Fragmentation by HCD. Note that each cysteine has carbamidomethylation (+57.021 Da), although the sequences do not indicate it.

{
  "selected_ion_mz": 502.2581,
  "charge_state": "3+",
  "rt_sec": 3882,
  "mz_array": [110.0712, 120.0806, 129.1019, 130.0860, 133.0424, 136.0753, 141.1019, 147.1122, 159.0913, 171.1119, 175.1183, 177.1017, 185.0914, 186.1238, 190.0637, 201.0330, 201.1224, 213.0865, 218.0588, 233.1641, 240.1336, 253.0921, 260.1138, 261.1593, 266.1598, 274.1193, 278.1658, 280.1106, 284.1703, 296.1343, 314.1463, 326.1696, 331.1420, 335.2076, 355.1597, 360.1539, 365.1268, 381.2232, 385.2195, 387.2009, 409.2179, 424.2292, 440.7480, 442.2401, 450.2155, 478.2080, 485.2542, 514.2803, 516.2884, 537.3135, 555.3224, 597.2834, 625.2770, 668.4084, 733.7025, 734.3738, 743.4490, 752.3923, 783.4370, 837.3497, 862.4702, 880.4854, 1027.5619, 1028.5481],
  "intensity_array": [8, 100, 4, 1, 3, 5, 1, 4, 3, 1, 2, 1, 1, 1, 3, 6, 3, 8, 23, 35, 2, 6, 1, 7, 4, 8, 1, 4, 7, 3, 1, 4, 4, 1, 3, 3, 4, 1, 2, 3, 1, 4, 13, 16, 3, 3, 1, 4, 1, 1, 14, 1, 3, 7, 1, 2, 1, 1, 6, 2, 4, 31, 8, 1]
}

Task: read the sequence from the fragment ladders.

Precursor: m/z 502.2581; charge: 3+; neutral mass: 1503.752 Da.

y ions: C-terminus first, starting mass water plus a proton (19.018):
y1 147.1122: +128.0944 = K
y2 284.1703: +137.0581 = H
y3 385.2195: +101.0492 = T
y4 442.2401: +57.0206 = G
y5 555.3224: +113.0823 = L/I
y6 668.4084: +113.0860 = L/I
y7 783.4370: +115.0286 = D
y8 880.4854: +97.0484 = P
y9 1027.5619: +147.0765 = F
Difference between MH+ and the last y ion: 477.20 = a gap, not read here

b ions: N-terminus first, starting mass one proton (1.007):
b2 261.1593: +260.1520 = a gap (could be F + L/I, in either order)
b4 478.2080: +217.0487 = a gap (could be C(+57.02) + G, in either order)
b5 625.2770: +147.0690 = F
b7 837.3497: +212.0727 = a gap (could be D + P, in either order)

These singly charged ions give only part of the sequence: (260.1520 Da)(217.0487 Da)FPDLLGTHK. L is written for L/I.

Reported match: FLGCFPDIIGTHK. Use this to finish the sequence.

The gap of 260.1520 is FL, calculated 260.152.
The gap of 217.0487 is GC[Carbamidomethyl], calculated 217.052.
Whole peptide: calculated 1503.754 Da, measured 1503.752.

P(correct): 99%
Fragment ions:
* 110.0712 = H immonium
* 120.0806 = F immonium
* 129.1019 = y1-H2O
* 130.0860 = y1-NH3
* 133.0424 = C(cam) immonium
* 147.1122 = y1
* 171.1119 = LG internal
* 185.0914 = PD-CO internal
* 190.0637 = GC-CO internal
* 213.0865 = PD internal
* 218.0588 = GC internal
* 233.1641 = a2
* 261.1593 = b2
* 266.1598 = y2-H2O
* 278.1658 = y5++
* 284.1703 = y2
* 296.1343 = GTH internal
* 326.1696 = PDI internal
* 331.1420 = LGC internal
* 360.1539 = FPD internal
* 365.1268 = GCF internal
* 385.2195 = y3
* 409.2179 = IGTH internal
* 424.2292 = y4-H2O
* 440.7480 = y8++
* 442.2401 = y4
* 450.2155 = a4
* 478.2080 = b4
* 514.2803 = y9++
* 537.3135 = y5-H2O
* 555.3224 = y5
* 597.2834 = a5
* 625.2770 = b5
* 668.4084 = y6
* 783.4370 = y7
* 837.3497 = b7
* 862.4702 = y8-H2O
* 880.4854 = y8
* 1027.5619 = y9